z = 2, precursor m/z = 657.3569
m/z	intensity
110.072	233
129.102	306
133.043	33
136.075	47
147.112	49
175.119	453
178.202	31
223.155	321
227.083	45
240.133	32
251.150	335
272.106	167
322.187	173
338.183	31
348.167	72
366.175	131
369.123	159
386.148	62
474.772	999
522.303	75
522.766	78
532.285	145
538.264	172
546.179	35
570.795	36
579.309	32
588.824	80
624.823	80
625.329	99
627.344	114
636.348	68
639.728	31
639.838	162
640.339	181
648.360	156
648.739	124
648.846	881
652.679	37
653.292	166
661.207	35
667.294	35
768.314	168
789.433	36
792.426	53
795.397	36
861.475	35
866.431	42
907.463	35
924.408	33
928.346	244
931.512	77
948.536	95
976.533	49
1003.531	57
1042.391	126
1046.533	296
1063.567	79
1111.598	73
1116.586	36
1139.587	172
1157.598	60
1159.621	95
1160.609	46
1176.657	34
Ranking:
1. HLDAAQRALYR	confident
Modified residues: none; Elemental formula: C57H92N20O16; Mass error: -0.6 ppm; Measured neutral mass: 1312.699 Da; Residues the ladder does not order: A4-R7, A8-L9
Peak annotations:
110.072	233	imm. H
129.102	306	none
133.043	33	none
136.075	47	imm. Y
147.112	49	none
175.119	453	y1
178.202	31	none
223.155	321	a2
227.083	45	none
240.133	32	none
251.150	335	b2
272.106	167	none
322.187	173	none
338.183	31	y2
348.167	72	b3-18
366.175	131	b3
369.123	159	none
386.148	62	none
474.772	999	y8(2+)
522.303	75	y4
522.766	78	none
532.285	145	y9(2+)
538.264	172	none
546.179	35	none
570.795	36	none
579.309	32	none
588.824	80	y10(2+)
624.823	80	none
625.329	99	none
627.344	114	none
636.348	68	none
639.728	31	none
639.838	162	none
640.339	181	none
648.360	156	precursor-18(2+)
648.739	124	none
648.846	881	precursor-17(2+)
652.679	37	none
653.292	166	none
661.207	35	none
667.294	35	none
768.314	168	none
789.433	36	y6-17
792.426	53	none
795.397	36	none
861.475	35	none
866.431	42	none
907.463	35	none
924.408	33	none
928.346	244	none
931.512	77	y8-17
948.536	95	y8
976.533	49	b9
1003.531	57	none
1042.391	126	none
1046.533	296	y9-17
1063.567	79	y9
1111.598	73	a10
1116.586	36	none
1139.587	172	b10
1157.598	60	none
1159.621	95	y10-17
1160.609	46	none
1176.657	34	y10

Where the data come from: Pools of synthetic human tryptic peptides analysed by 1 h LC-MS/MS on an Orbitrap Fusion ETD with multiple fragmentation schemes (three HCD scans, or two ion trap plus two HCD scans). Recorded for this sample: run type: standard. Fragmentation: HCD. Sample: chemically synthesised peptides.